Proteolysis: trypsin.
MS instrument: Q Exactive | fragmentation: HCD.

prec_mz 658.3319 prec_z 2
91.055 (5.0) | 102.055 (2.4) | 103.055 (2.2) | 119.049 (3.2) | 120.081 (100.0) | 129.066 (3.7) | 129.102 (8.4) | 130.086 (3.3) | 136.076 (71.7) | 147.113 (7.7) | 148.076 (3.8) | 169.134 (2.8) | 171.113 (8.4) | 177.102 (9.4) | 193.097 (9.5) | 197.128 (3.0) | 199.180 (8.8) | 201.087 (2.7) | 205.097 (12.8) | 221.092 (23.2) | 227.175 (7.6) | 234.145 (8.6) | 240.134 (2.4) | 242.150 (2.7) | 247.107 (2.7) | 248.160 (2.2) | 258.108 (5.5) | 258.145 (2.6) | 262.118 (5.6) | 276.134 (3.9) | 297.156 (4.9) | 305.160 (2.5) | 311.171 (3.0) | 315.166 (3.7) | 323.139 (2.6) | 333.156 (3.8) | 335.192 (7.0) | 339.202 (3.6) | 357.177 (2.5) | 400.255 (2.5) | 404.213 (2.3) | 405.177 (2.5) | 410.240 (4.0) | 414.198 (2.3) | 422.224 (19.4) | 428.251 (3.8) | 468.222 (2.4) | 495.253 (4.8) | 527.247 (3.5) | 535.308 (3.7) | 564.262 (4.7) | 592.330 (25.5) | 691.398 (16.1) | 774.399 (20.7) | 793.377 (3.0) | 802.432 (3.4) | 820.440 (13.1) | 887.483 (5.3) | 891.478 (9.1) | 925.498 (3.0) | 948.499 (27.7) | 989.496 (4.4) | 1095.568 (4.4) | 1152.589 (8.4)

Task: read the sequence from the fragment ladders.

In neutral form, the 2+ precursor at m/z 658.3319 has a mass of 1314.649 Da.

We read the y series from the C-terminus, starting from water plus a proton (19.018):
y1 147.113: +128.095 = K
y2 234.145: +87.032 = S
y3 335.192: +101.047 = T
y4 422.224: +87.032 = S
y5 535.308: +113.084 = L/I
y6 592.330: +57.022 = G
y7 691.398: +99.068 = V
y8 820.440: +129.042 = E
y9 891.478: +71.038 = A
y10 948.499: +57.021 = G
y11 1095.568: +147.069 = F
y12 1152.589: +57.021 = G
The whole peptide (MH+) lies 163.07 above the last y ion, matching Y

The matching peptide is YGFGAEVGISTSK; 1314.646 Da is its calculated mass. Caveat: nothing in these steps tells L from I.

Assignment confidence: secure
Assignments: {"imm. E": 102.055, "imm. F": 120.081, "int. GA": 129.066, "y(1)-H2O": 129.102, "y(1)-NH3": 130.086, "imm. Y": 136.076, "y(1)": 147.113, "int. GI": 171.113, "int. GF-CO": 177.102, "a(2)": 193.097, "int. AE": 201.087, "int. GF": 205.097, "b(2)": 221.092, "y(2)": 234.145, "int. GIS-H2O": 240.134, "int. GAE": 258.108, "int. GIS": 258.145, "int. GFG": 262.118, "int. FGA": 276.134, "int. GFGA": 333.156, "y(3)": 335.192, "int. GAEV": 357.177, "y(4)-H2O": 404.213, "int. FGAE": 405.177, "y(4)": 422.224, "y(5)": 535.308, "y(6)": 592.330, "y(7)": 691.398, "y(8)-H2O": 802.432, "y(8)": 820.440, "y(9)": 891.478, "y(10)": 948.499, "y(11)": 1095.568, "y(12)": 1152.589}